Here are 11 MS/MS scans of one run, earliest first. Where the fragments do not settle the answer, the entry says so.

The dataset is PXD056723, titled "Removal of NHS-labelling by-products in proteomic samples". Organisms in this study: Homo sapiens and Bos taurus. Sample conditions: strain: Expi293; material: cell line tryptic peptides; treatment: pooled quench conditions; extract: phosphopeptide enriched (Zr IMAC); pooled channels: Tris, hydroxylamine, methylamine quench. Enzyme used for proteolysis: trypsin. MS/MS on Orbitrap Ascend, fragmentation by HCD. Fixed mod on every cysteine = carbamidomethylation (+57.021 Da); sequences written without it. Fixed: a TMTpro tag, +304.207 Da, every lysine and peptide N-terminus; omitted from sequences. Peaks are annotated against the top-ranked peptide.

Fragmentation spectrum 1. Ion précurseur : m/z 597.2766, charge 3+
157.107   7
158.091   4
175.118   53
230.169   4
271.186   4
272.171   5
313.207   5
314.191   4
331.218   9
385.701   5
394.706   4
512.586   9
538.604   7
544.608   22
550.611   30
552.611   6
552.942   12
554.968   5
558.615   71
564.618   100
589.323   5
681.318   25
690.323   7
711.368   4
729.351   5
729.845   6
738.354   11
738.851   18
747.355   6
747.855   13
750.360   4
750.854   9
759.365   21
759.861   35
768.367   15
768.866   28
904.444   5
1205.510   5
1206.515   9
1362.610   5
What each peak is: y1-H2O = 157.11 | y1-NH3 = 158.09 | y1 = 175.12 | y2-H2O = 313.21 | y2-NH3 = 314.19 | y2 = 331.22 | y6-H2O++ = 385.70 | y6++ = 394.71 | prec-H3PO4+++ = 564.62 | b3-H3PO4 = 589.32 | b9-H3PO4++ = 681.32 | b10-H3PO4++ = 759.37 | b10-H3PO4++ 13C = 759.86 | b5-H3PO4 = 904.44
Best hit: S(ph)QSWEERGDRR
P(correct): 0.70
Not ruled out: SQS(ph)WEERGDRR, probability 0.20
Observed mass: 1788.808 Da

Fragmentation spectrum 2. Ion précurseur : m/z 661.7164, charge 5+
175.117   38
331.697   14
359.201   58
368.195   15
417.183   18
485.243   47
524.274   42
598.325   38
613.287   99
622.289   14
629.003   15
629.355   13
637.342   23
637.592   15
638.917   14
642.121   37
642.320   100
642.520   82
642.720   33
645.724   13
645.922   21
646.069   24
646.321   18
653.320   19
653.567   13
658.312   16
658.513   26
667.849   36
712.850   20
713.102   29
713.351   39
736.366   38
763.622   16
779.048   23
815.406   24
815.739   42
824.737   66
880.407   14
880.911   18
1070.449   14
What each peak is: y1 = 175.12 | b4++ = 331.70 | y3 = 359.20 | y7-H3PO4++ = 368.20 | y7++ = 417.18 | y5-H3PO4 = 485.24 | b8++ = 524.27 | y6-H3PO4 = 598.33 | prec-H3PO4^5 = 642.12 | prec-H3PO4^5 13C = 642.32 | prec-H3PO4^5 13C2 = 642.52 | prec-H3PO4^5 13C3 = 642.72 | prec-NH3^5 = 658.31 | prec-NH3^5 13C = 658.51 | b11++ = 667.85 | b19+++ = 736.37 | b20+++ = 779.05 | b21+++ = 824.74 | y16-H3PO4++ = 880.41 | y16-H3PO4++ 13C = 880.91
Best hit: GGSRPSSNLSSLSNASERDQHHLGS(ph)PSR
P(correct): 0.90
Not ruled out: nothing close
Mods: phosphorylation on S25
Matched intensity: 61%
Taxon: Homo sapiens
Observed mass: 3303.546 Da

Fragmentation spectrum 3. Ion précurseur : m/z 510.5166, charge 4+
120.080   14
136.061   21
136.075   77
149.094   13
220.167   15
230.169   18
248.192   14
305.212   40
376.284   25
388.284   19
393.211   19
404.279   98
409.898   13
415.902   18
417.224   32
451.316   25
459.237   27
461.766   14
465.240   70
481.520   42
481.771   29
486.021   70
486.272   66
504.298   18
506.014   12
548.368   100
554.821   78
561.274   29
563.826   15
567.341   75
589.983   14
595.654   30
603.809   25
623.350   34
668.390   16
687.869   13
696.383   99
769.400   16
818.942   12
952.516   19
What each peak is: imm. F = 120.08 | imm. Y = 136.08 | tag ion = 305.21 | a1 = 376.28 | b7+++ = 393.21 | b1 = 404.28 | b4++ = 417.22 | y1 = 451.32 | prec-H3PO4++++ = 486.02 | prec-H3PO4++++ 13C = 486.27 | y6-H3PO4++ = 504.30 | prec-H2O++++ = 506.01 | y2 = 548.37 | y7-H3PO4++ = 554.82 | b2 = 567.34 | y7++ = 603.81 | y8-H3PO4++ = 623.35 | a3 = 668.39 | y9-H3PO4++ = 687.87 | b3 = 696.38 | y10-H3PO4++ = 769.40
Best hit: VYEHTSRFS(ph)PK
P(correct): 0.85
Not ruled out: VYEHTS(ph)RFSPK, probability 0.15
Mods: phosphorylation on S9
Matched intensity: 69%
Taxon: Homo sapiens
Observed mass: 2038.037 Da

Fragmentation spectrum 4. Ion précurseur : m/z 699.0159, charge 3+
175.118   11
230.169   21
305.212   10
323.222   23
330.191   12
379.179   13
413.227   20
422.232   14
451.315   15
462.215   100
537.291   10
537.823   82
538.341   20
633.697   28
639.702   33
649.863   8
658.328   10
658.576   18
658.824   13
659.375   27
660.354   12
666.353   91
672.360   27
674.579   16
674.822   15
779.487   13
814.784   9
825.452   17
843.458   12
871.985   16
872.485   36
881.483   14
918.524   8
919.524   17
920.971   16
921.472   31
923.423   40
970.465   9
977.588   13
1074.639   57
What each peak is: tag ion = 305.21 | b3-H3PO4++ = 330.19 | b3++ = 379.18 | y1 = 451.32 | b5-H3PO4++ = 462.22 | y7++ = 537.82 | b3-H3PO4 = 659.38 | prec-H3PO4+++ = 666.35 | y4 = 779.49 | b5-H3PO4 = 923.42 | y6 = 977.59 | y7 = 1074.64
Best hit: ERS(ph)PS(ph)PPTIQSK
P(correct): 0.90
Not ruled out: nothing close
Mods: phosphorylation on S3 and phosphorylation on S5
Matched intensity: 49%
Taxon: Homo sapiens
Observed mass: 2094.026 Da

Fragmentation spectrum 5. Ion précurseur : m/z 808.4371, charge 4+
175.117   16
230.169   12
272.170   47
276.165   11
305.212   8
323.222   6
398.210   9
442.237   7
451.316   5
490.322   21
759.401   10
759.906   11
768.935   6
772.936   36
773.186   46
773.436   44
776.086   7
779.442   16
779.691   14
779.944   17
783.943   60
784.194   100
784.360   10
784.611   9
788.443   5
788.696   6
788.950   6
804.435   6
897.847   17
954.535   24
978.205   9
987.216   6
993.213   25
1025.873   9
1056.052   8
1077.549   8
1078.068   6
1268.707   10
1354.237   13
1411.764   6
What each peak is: y1 = 175.12 | y2 = 272.17 | tag ion = 305.21 | y4-H3PO4 = 442.24 | b3++ = 490.32 | prec-H3PO4++++ = 783.94 | prec-H3PO4++++ 13C = 784.19 | b18+++ = 897.85
Best hit: KLEPGGFGEKPVRPGGGDTS(ph)PR
P(correct): 0.55
Not ruled out: nothing close
Observed mass: 3229.719 Da

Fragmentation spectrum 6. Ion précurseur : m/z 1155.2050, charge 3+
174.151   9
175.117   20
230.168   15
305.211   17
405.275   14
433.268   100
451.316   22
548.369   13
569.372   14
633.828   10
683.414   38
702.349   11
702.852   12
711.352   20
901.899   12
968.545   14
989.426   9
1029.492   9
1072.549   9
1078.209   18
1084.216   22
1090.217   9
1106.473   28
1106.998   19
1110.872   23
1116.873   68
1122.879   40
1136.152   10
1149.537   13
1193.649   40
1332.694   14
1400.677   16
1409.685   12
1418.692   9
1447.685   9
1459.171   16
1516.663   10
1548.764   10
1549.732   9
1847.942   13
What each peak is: y1 = 175.12 | tag ion = 305.21 | a1 = 405.28 | b1 = 433.27 | y5 = 569.37 | y6 = 683.41 | b11-H3PO4++ = 711.35 | b14++ = 901.90 | y9 = 968.55 | prec-NH3+++ = 1149.54 | y11 = 1193.65 | y13 = 1447.69
Best hit: QPPGTQQSHSS(ph)PGEITSS(ph)PQGLDNPALLR
P(correct): 0.45
Not ruled out: QPPGTQQS(ph)HSSPGEITSS(ph)PQGLDNPALLR, probability 0.15; QPPGTQQSHS(ph)SPGEITSS(ph)PQGLDNPALLR, probability 0.10; QPPGT(ph)QQSHSSPGEITSS(ph)PQGLDNPALLR, probability 0.05
Observed mass: 3462.593 Da

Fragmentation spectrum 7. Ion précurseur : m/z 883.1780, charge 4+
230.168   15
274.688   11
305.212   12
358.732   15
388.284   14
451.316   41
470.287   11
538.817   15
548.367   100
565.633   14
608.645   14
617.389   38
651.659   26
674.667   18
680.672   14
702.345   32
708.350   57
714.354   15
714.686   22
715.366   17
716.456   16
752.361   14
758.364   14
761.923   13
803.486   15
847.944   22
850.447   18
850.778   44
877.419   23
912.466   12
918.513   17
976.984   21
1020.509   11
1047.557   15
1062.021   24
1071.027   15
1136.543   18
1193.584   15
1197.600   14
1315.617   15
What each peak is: y2++ = 274.69 | tag ion = 305.21 | y4-H3PO4++ = 358.73 | y1 = 451.32 | b3++ = 470.29 | b4++ = 538.82 | y2 = 548.37 | b10+++ = 565.63 | b11+++ = 608.65 | y3-H3PO4 = 617.39 | b12+++ = 651.66 | b13+++ = 680.67 | b14+++ = 714.35 | b14+++ 13C = 714.69 | y3 = 715.37 | y4-H3PO4 = 716.46 | b8++ = 761.92 | y5-H3PO4 = 803.49 | b10++ = 847.94 | b11++ = 912.47 | y6-H3PO4 = 918.51 | b12++ = 976.98 | b13++ = 1020.51 | y7-H3PO4 = 1047.56 | b14-H2O++ = 1062.02 | b14++ = 1071.03 | b15++ = 1136.54
Best hit: SKDHFGLEGDEESTMLEDSVS(ph)PK
P(correct): 0.99
Not ruled out: nothing close
Mods: phosphorylation on S21
Matched intensity: 66%
Observed mass: 3528.683 Da

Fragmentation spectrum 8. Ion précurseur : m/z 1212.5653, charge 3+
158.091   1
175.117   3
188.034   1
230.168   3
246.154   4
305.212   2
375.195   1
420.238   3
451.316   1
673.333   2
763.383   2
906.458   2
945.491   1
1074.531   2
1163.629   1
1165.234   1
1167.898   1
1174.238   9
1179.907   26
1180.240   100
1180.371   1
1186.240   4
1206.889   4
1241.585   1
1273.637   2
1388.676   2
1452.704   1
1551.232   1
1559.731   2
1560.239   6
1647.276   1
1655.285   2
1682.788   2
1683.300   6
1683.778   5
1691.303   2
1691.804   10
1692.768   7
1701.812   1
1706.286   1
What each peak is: y1-NH3 = 158.09 | y1 = 175.12 | y2 = 246.15 | tag ion = 305.21 | y3 = 375.20 | b1 = 420.24 | y11++ = 673.33 | b4 = 763.38 | y16-H3PO4++ = 906.46 | y8 = 945.49 | y9 = 1074.53 | prec-H3PO4+++ = 1179.91 | prec-H3PO4+++ 13C = 1180.24 | prec-NH3+++ = 1206.89 | b8 = 1241.59 | y28-H3PO4++ = 1559.73 | y28-H3PO4++ 13C = 1560.24
Best hit: DSQQTEFTQNAATGLNIS(ph)RDETVLQEEAR
P(correct): 0.85
Not ruled out: nothing close
Mods: phosphorylation on S18
Matched intensity: 70%
Taxon: Homo sapiens
Observed mass: 3634.674 Da

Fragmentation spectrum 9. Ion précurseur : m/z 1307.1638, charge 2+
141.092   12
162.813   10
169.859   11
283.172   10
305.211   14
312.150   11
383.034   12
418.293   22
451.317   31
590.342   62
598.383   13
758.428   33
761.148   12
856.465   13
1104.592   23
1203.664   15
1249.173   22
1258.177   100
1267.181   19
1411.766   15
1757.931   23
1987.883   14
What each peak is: tag ion = 305.21 | b1 = 418.29 | y1 = 451.32 | b3 = 590.34 | y2 = 598.38 | b5-H3PO4 = 758.43 | y7 = 1104.59 | y8 = 1203.66 | prec-H3PO4++ = 1258.18 | b11-H3PO4 = 1411.77 | y13 = 1757.93
Best hit: LGDVS(ph)PTQIDVSQFGSFK
P(correct): 0.90
Not ruled out: nothing close
Mods: phosphorylation on S5
Matched intensity: 71%
Taxon: Homo sapiens
Observed mass: 2612.313 Da

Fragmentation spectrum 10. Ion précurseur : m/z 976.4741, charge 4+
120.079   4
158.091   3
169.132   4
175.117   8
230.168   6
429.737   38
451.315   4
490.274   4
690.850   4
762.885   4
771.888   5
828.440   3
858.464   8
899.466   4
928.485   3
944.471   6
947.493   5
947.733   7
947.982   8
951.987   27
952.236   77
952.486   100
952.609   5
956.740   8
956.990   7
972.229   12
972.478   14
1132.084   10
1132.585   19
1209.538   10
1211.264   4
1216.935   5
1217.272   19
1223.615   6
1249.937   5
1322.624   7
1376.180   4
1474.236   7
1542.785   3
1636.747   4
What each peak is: imm. F = 120.08 | y1-NH3 = 158.09 | y1 = 175.12 | b6-H3PO4++ = 429.74 | y4 = 490.27 | b14-H3PO4++ = 771.89 | b6-H3PO4 = 858.46 | prec-H3PO4++++ = 951.99 | prec-H3PO4++++ 13C = 952.24 | prec-H3PO4++++ 13C2 = 952.49 | prec-NH3++++ = 972.23 | prec-NH3++++ 13C = 972.48 | y16++ = 1132.08 | y16++ 13C = 1132.59 | y10 = 1209.54 | y11 = 1322.62 | y22++ = 1376.18 | y24++ = 1474.24 | y13 = 1636.75
Best hit: SRSPGS(ph)PVGEGTGSPPKWQIGEQEFEALMR
P(correct): 0.70
Not ruled out: SRS(ph)PGSPVGEGTGSPPKWQIGEQEFEALMR, probability 0.15; S(ph)RSPGSPVGEGTGSPPKWQIGEQEFEALMR, probability 0.05
Taxon: Homo sapiens
Observed mass: 3901.867 Da

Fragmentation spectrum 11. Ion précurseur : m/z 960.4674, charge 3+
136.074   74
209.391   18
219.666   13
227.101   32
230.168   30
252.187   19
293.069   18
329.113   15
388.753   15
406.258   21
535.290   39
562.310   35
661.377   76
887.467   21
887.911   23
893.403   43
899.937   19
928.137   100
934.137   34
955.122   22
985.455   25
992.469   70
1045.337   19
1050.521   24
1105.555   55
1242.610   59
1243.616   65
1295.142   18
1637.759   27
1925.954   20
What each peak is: imm. Y = 136.07 | int(PE) = 227.10 | b1 = 406.26 | y5 = 535.29 | b3-H3PO4 = 562.31 | b4-H3PO4 = 661.38 | b6-H3PO4 = 887.47 | b12++ = 887.91 | y8 = 893.40 | b6 = 985.46 | y9 = 992.47 | b7-H3PO4 = 1050.52 | y10 = 1105.56 | y11 = 1242.61 | y11 13C = 1243.62 | b11 = 1637.76
Best hit: TSS(ph)VPEYVYNLHLVENDFVGGR
P(correct): 0.60
Not ruled out: TS(ph)SVPEYVYNLHLVENDFVGGR, probability 0.30
Taxon: Homo sapiens
Observed mass: 2878.380 Da